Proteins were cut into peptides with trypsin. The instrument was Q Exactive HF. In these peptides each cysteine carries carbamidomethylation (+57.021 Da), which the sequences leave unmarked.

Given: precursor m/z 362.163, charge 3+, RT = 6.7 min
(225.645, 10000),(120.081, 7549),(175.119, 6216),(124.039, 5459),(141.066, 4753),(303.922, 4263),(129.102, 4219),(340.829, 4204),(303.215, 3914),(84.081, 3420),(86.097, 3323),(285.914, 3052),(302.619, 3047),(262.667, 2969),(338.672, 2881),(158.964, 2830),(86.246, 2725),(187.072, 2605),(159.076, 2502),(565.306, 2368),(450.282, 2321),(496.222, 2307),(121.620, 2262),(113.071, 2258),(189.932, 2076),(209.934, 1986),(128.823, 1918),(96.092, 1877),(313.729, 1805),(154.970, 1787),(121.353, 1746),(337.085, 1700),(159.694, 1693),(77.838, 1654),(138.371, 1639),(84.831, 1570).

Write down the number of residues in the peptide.
Residues: 9.

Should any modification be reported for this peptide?
Yes. Modification(s): oxidation on M2.

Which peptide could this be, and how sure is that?
GM[Oxidation]GEEDFKR, 95%

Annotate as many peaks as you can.
84.081 (imm(K-NH3)), 120.081 (imm(F)), 141.066 (b2-CH4SO), 175.119 (y1), 225.645 (y3++), 303.215 (y2), 338.672 (y5-H2O++), 340.829 (prec-CH4SO+++), 450.282 (y3), 565.306 (y4)

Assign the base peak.
Assignment for m/z 225.645: y3++, i.e. the last 3 residues (FKR), charge 2+.